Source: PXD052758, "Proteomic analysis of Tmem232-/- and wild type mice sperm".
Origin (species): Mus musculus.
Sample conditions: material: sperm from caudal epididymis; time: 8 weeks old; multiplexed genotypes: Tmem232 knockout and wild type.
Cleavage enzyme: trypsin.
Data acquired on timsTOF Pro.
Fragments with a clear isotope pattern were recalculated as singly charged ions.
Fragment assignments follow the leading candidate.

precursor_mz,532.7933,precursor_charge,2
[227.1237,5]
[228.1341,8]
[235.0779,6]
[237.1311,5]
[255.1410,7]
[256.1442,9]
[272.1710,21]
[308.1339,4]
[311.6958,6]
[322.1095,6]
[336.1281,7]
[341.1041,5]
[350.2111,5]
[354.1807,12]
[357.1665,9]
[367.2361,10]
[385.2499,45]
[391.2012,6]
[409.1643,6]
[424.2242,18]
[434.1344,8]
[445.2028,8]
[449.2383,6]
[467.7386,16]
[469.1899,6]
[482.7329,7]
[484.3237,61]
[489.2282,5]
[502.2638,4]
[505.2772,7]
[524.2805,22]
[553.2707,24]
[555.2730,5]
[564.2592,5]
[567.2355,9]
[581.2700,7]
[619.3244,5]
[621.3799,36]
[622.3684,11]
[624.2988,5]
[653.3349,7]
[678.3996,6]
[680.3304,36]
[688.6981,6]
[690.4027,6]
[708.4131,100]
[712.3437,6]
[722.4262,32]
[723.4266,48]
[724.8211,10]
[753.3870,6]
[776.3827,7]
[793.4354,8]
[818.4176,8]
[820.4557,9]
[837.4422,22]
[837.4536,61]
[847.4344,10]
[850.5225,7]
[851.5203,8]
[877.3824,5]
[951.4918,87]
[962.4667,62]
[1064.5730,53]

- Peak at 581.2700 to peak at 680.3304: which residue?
  Spacing 99.0604 -> valine (V), residue mass 99.0684.

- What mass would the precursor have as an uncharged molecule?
  Take the m/z, subtract 1.00728, multiply what remains by 2, and you get 1063.572 Da.

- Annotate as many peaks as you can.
  y2 at 272.1710, y3 at 385.2499, y4 at 484.3237, y5 at 621.3799, y6 at 708.4131, y7 at 837.4536, y8 at 951.4918, b2 at 228.1341, b5 at 581.2700, b6 at 680.3304, y2-NH3 at 255.1410, y6-H2O at 690.4027, y8-NH3 2+ at 467.7386, b7-NH3 at 776.3827, a5 at 553.2707, precursor-NH3 2+ at 524.2805

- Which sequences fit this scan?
  LNESHVLPR
Posterior probability: 99%